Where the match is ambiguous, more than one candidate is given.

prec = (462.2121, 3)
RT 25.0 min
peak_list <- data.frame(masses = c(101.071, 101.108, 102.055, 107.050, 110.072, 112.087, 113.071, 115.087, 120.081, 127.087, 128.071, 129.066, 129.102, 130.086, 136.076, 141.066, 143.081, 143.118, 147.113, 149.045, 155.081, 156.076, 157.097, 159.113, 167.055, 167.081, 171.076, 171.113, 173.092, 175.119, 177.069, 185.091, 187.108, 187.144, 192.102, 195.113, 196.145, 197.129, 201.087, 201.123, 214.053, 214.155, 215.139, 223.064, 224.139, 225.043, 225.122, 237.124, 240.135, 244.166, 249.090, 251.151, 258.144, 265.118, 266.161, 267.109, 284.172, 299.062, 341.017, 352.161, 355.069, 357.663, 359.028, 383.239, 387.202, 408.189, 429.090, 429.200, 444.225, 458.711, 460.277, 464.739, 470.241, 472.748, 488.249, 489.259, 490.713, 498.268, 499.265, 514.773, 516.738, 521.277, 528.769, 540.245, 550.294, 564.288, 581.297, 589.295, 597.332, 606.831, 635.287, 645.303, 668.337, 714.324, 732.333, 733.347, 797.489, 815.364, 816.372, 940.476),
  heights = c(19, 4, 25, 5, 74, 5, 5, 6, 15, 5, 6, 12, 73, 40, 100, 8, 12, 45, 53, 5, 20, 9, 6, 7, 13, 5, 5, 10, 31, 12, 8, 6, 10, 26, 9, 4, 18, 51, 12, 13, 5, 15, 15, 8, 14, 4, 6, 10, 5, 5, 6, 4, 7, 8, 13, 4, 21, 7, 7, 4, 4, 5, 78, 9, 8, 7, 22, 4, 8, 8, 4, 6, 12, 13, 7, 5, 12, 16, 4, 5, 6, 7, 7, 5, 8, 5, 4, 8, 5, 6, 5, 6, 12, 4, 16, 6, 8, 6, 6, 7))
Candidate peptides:
1) QLYTM[Oxidation]SM[Oxidation]DVHK	confident
Modified residues: oxidation on M5 and oxidation on M7
Formula: C58H93N15O20S2
Calculated monoisotopic mass: 1383.6163 Da
Error: -1.3 ppm
Source protein: RNA cytidine acetyltransferase (l(1)G0020, Q9W3C1)
Protein's organism: Drosophila melanogaster
Order not fixed by the main ion series: Q1-Y3, T4-M5
Peaks accounted for: 136.08: immonium Y, 110.07: immonium H, 129.10: y1-H2O, 147.11: y1, 130.09: y1-NH3, 284.17: y2, 101.07: a1, 498.27: y4, 732.33: y6, 214.16: a2, 224.14: b2-H2O, 266.16: y2-H2O, 668.34: y6-CH4SO, 490.71: y8^2, 383.24: y3, 387.20: b3-H2O, 589.30: b5-CH4SO, 458.71: y8-CH4SO^2, 488.25: b4-H2O, 645.30: y5, 225.12: b2-NH3, 635.29: b5-H2O, 357.66: y6-H2O^2, 352.16: int DVH, 714.32: y6-H2O, 101.11: immonium K

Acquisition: The sample material stems from Drosophila melanogaster. Protease used: trypsin. Instrument = Q Exactive; fragmentation = HCD.